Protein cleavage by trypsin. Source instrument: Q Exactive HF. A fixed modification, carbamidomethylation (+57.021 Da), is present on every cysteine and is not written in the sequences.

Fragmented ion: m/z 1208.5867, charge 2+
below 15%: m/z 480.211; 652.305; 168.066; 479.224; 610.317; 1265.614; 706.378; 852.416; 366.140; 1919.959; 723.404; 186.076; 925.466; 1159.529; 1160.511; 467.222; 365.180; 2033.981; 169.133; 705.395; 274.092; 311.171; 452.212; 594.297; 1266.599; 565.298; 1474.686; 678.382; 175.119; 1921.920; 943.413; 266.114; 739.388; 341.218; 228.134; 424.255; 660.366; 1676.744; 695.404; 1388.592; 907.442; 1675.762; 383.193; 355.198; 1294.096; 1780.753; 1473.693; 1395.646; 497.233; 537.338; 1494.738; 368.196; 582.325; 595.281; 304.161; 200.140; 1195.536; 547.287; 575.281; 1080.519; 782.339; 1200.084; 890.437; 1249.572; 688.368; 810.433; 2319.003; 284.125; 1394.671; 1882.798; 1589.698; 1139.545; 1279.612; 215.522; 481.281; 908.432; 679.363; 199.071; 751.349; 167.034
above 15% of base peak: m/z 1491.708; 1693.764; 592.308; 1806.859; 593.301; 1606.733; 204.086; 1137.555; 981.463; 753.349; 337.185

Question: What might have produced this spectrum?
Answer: Q(deam)GPVNLLSDPEQGVEVTGQYER (98%)

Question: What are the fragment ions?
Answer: y13+ (1491.708), y15+ (1693.764), b6-H2O+ (592.308), y16+ (1806.859), b6-NH3+ (593.301), y14+ (1606.733), y10+ (1137.555), y8+ (981.463), y6+ (753.349), b5-NH3+ (480.211), y5+ (652.305), b5-H2O+ (479.224), b6+ (610.317), y11+ (1265.614), b7-NH3+ (706.378), y7+ (852.416), y17+ (1919.959), b7+ (723.404), b9+ (925.466), y3+ (467.222), b4-H2O+ (365.180), y18+ (2033.981), b7-H2O+ (705.395), internal-PVN (311.171), y13-NH3+ (1474.686), y1+ (175.119), b3-H2O+ (266.114), internal-NLL (341.218), internal-NL (228.134), internal-PVNL (424.255), y15-NH3+ (1676.744), a7+ (695.404), b9-H2O+ (907.442), y15-H2O+ (1675.762), b4+ (383.193), a4+ (355.198), y13-H2O+ (1473.693), b5+ (497.233), internal-PVNLL (537.338), internal-GPVN (368.196), a6+ (582.325), y4+ (595.281), y2+ (304.161), internal-NL-CO (200.140), y9+ (1080.519), p-NH3++ (1200.084), b8+ (810.433), b3+ (284.125), y12+ (1394.671), y14-NH3+ (1589.698), b12+ (1279.612), b9-NH3+ (908.432)

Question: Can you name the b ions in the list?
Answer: b3, b4, b5, b6, b7, b8, b9 and b12.